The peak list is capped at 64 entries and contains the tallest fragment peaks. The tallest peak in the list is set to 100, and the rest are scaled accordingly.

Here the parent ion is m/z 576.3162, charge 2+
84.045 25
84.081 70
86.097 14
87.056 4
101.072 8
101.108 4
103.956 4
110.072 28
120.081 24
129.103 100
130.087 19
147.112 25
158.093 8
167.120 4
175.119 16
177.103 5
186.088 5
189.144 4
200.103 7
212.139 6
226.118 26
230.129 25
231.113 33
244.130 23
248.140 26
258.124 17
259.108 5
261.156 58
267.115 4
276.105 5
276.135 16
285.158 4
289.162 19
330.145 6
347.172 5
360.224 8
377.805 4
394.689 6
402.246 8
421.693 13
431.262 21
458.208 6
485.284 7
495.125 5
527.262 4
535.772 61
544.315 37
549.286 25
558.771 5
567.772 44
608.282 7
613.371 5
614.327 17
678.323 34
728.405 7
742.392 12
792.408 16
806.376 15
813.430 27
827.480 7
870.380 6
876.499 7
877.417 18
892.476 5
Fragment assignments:
y(1)-H2O 129.10
Imm-K-NH3 84.08
y(2) 261.16
prec-CH4SO^2+ 544.32
a(2) 248.14
y(1) 147.11
Imm-F 120.08
y(2)-NH3 244.13
y(4) 431.26
y(1)-NH3 130.09
b(2)-H2O 258.12
b(2) 276.14
b(7) 792.41
Imm-L/I 86.10
y(3) 360.22
b(5) 608.28
y(8) 876.50
b(7)-CH4SO 728.41
b(8)-CH4SO 827.48
b(2)-CH4SO 212.14
b(2)-NH3 259.11
Imm-N 87.06
int(AVN) 285.16
a(1) 101.11
Peptide: KM[Oxidation]NAFLAVNK
Posterior probability: 99%
Modifications: oxidation on M2
Theoretical neutral mass: 1150.6169 Da
Precursor error: +0.9 ppm
Backbone bonds with an ion: 6 of 9
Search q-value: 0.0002
From protein: Cytosol aminopeptidase (pepA, O25294)
Observed mass: 1150.618 Da
Another precursor seems to contribute: QFAQEM[Oxidation]LNR (2+), giving y(1) 175.12, y(2) 289.16, b(3) 347.17, y(3) 402.25, y(5) 678.32, y(6) 806.38, y(7) 877.42

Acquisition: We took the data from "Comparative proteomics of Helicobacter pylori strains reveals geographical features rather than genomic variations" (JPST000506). Sample conditions: organism: Helicobacter pylori. Peptides were produced with trypsin as the protease.